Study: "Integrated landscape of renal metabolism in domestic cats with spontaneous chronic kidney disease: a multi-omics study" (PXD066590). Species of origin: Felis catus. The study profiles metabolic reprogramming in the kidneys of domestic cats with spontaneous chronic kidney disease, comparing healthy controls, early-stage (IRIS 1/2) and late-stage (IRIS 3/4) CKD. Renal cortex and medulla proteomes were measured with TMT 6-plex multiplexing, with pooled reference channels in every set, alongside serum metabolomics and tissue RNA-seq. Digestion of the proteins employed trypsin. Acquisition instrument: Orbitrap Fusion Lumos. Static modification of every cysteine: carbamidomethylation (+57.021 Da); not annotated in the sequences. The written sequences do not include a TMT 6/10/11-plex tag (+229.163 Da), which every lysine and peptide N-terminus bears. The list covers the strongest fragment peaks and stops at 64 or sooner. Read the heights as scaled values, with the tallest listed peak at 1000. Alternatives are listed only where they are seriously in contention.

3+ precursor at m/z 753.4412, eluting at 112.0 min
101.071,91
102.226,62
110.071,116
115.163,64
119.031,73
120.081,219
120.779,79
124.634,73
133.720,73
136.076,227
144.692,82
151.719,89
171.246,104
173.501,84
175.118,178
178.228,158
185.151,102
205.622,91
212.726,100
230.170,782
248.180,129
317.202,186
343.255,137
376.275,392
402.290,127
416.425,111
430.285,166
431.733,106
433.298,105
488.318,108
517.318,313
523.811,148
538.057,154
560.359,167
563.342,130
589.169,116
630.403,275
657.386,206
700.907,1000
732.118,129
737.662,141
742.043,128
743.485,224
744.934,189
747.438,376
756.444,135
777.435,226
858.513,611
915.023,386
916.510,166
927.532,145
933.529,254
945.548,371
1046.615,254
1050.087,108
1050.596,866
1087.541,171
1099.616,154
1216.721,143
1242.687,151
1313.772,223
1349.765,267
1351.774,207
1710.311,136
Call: SISIIDSPGILSGEKQR
Est. probability: 99%
Mass error: -1.3 ppm
Matched intensity: 52%
Protein: EH domain containing 4 (EHD4, A0ABI7XMM9)
Residues: 151-167
Species: Felis catus
Explained peaks: 175.118 is y1, 933.529 is y6, 1046.615 is y7, 523.811 is y7^2+, 1216.721 is y9, 1313.772 is y10, 657.386 is y10^2+, 700.907 is y11^2+, 915.023 is y15^2+, 317.202 is b1, 430.285 is b2, 517.318 is b3, 630.403 is b4, 743.485 is b5, 858.513 is b6, 945.548 is b7, 1099.616 is b9, 916.510 is y6-NH3, 927.532 is b7-H2O, 402.290 is a2, 747.438 is parent-H2O^3+, 101.071 is Q immonium, 230.170 is cleaved tag